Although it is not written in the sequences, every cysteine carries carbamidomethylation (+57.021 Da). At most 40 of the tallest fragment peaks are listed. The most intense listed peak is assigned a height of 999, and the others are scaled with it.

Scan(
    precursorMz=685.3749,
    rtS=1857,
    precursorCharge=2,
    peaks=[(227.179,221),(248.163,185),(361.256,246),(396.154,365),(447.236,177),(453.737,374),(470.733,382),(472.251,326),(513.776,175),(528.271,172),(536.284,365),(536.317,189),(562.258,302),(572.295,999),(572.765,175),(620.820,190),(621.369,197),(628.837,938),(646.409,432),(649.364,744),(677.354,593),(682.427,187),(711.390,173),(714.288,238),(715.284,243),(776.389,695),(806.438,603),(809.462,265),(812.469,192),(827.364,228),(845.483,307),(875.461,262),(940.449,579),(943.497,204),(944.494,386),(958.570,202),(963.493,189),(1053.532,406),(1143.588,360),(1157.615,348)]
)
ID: ILAEHFNDLIGK - secure, 99%
Formula: C63H100N16O18
Mass error: -3.6 ppm
Measured neutral mass: 1368.735 Da
Order not fixed by the main ion series: A3-E4, N7-D8, I10-K12
Interpreted peaks: 227.18 b2; 470.73 b8^2+; 472.25 y8^2+; 528.27 y9-NH3^2+; 572.30 y10^2+; 628.84 y11^2+; 711.39 b6; 806.44 y7; 940.45 b8; 943.50 y8; 1053.53 b9; 1143.59 y10

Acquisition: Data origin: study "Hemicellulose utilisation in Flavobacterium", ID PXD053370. The biological source of the sample is Flavobacterium sp. F52. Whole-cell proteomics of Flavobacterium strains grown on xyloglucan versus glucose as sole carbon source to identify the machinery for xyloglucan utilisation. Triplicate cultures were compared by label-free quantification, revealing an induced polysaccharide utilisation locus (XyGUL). Sample conditions: strain: DSM2064 (UW101); material: whole cells; medium: minimal A medium with xyloglucan. The protein sample was treated with trypsin for digestion. Data were collected on Orbitrap Fusion.